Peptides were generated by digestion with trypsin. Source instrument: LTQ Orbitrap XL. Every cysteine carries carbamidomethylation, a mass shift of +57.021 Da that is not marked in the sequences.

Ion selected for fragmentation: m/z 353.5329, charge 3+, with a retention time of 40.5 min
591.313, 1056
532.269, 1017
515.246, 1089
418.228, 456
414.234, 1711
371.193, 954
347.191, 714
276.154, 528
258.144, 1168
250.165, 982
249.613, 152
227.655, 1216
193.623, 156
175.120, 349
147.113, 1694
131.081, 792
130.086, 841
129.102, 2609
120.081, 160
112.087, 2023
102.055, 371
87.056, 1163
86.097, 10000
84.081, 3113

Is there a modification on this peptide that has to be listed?
None.

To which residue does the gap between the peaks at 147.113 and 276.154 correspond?
With a residue mass of 129.043, glutamate (E) matches the gap of 129.041.

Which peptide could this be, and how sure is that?
AKDVLNAAEK (secure)

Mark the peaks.
147.113 = y1, 276.154 = y2, 347.191 = y3, 418.228 = y4, 532.269 = y5, 414.234 = b4, 129.102 = y1-H2O, 130.086 = y1-NH3, 258.144 = y2-H2O, 515.246 = y5-NH3, 84.081 = imm(K-NH3), 86.097 = imm(L/I), 87.056 = imm(N), 102.055 = imm(E)